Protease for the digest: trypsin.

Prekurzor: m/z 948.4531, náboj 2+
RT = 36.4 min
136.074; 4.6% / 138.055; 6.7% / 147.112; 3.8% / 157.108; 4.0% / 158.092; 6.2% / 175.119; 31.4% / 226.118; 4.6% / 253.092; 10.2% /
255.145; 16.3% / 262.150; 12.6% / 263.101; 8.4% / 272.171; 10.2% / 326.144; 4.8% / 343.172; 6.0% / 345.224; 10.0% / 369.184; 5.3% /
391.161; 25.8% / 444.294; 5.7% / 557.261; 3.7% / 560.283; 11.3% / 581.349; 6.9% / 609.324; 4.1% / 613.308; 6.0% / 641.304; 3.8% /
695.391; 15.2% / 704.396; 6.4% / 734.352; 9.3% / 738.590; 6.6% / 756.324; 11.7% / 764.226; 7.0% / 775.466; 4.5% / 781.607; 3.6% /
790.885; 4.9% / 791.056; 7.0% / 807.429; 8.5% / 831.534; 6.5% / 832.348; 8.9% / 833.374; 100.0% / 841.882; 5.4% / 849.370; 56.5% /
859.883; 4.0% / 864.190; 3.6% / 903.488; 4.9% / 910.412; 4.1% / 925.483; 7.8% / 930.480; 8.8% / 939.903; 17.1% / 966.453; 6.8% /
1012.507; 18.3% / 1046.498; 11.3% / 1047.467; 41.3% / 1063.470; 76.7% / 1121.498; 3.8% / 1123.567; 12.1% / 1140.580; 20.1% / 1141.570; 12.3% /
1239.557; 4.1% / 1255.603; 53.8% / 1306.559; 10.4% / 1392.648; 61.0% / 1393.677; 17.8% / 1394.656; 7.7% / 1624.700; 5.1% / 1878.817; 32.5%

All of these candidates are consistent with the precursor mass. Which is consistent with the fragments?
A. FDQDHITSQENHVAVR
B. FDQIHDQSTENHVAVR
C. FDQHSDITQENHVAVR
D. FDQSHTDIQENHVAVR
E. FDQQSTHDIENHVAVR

Candidate B, FDQIHDQSTENHVAVR. How many b and y ions match? 9 for A, 14 for B, 7 for C, 7 for D and 7 for E.

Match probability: 0.99
Annotation: y1 at 175.12, y3 at 345.22, y4 at 444.29, y5 at 581.35, y6 at 695.39, y8 at 925.48, y9 at 1012.51, y10 at 1140.58, y11 at 1255.60, y12 at 1392.65, b2 at 263.10, b3 at 391.16, b5 at 641.30, b6 at 756.32, y1-H2O at 157.11, y1-NH3 at 158.09, a5 at 613.31
Probably mixed in: RGEVYEDVDGSESSNPR (2+, m/z 948.42): y2 at 272.17, b3 at 343.17, y8 at 833.37, b7 at 849.37, y10 at 1047.47, b9 at 1063.47